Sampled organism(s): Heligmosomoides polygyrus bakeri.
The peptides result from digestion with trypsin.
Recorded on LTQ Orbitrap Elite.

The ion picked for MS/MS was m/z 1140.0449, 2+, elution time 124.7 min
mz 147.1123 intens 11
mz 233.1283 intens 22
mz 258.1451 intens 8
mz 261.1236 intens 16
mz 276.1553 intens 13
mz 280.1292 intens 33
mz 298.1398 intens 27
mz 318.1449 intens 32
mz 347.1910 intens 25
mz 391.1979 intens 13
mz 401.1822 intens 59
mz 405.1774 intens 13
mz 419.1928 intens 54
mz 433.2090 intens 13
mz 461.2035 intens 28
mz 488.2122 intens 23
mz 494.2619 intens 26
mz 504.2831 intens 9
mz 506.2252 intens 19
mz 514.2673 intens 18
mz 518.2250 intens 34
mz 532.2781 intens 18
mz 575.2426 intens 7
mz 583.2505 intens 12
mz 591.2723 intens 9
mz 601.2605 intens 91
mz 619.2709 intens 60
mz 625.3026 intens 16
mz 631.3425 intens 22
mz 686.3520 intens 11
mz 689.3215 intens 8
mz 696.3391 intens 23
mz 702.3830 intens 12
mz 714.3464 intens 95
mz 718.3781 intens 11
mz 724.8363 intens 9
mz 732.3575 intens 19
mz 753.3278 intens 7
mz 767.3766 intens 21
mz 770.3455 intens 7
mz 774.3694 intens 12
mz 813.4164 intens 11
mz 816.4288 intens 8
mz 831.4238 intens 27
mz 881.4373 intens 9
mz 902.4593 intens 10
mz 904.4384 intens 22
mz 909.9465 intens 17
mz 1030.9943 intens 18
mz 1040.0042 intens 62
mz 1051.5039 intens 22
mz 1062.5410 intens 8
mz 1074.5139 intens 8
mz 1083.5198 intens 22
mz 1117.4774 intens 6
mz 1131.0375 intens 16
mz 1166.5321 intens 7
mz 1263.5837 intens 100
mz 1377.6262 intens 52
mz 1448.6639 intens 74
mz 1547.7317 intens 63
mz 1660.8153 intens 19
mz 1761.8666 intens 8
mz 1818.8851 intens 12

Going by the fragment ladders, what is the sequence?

With m/z 1140.0449 and charge 2+, the precursor has a neutral mass of 2278.075 Da.

y series | from C-terminus | start H2O + H+ (19.018):
y1 147.1123: +128.0945 = K
y2 276.1553: +129.0430 = E
y3 347.1910: +71.0357 = A
y4 494.2619: +147.0709 = F
y5 625.3026: +131.0407 = M
y6 696.3391: +71.0365 = A
y7 767.3766: +71.0375 = A
y8 904.4384: +137.0618 = H
y9 1051.5039: +147.0655 = F
y10 1166.5321: +115.0282 = D
y11 1263.5837: +97.0516 = P
y12 1377.6262: +114.0425 = N
y13 1448.6639: +71.0377 = A
y14 1547.7317: +99.0678 = V
y15 1660.8153: +113.0836 = L/I
y16 1761.8666: +101.0513 = T
y17 1818.8851: +57.0185 = G
Difference between MH+ and the last y ion: 460.20 = residues left unassigned

b-ion series, N-terminus onward, starting at 1.007 (a proton):
b ion 298.1398: +297.1325 = residues left unassigned
b ion 461.2035: +163.0637 = Y
b ion 518.2250: +57.0215 = G
b ion 619.2709: +101.0459 = T
b ion 732.3575: +113.0866 = L/I
b ion 831.4238: +99.0663 = V
b ion 902.4593: +71.0355 = A

What the steps support is [gap 297.1325]YGTLVANPDFHAAMFAEK; they leave the rest open. Read L as L or I.

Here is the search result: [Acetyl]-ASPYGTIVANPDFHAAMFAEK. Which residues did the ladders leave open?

297.1325 = [Acetyl]-ASP (calculated 297.132)
Calculated mass 2278.073 Da; observed 2278.075 Da.

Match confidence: 99%
Assignments: 1263.5837: y(11) | 714.3464: b(7)-H2O | 601.2605: b(6)-H2O | 1448.6639: y(13) | 1547.7317: y(14) | 1040.0042: y(19)^2 | 619.2709: b(6) | 419.1928: int(PYGT) | 1377.6262: y(12) | 518.2250: b(5) | 280.1292: b(3)-H2O | 318.1449: int(PYG) | 461.2035: b(4) | 831.4238: b(8) | 298.1398: b(3) | 494.2619: y(4) | 347.1910: y(3) | 696.3391: y(6) | 631.3425: int(PYGTIV) | 1051.5039: y(9) | 1083.5198: y(20)^2 | 904.4384: y(8) | 233.1283: int(PY-CO) | 767.3766: y(7) | 1660.8153: y(15) | 732.3575: b(7) | 532.2781: int(PYGTI) | 1030.9943: y(19)-H2O^2 | 909.9465: y(17)^2 | 625.3026: y(5) | 1131.0375: prec-H2O^2 | 261.1236: int(PY) | 276.1553: y(2) | 405.1774: int(SPYG) | 433.2090: a(4) | 774.3694: y(14)^2 | 1818.8851: y(17) | 813.4164: b(8)-H2O | 147.1123: y(1) | 902.4593: b(9) | 724.8363: y(13)^2 | 881.4373: y(16)^2 | 258.1451: y(2)-H2O | 1761.8666: y(16) | 689.3215: y(12)^2 | 1074.5139: y(20)-H2O^2 | 1166.5321: y(10)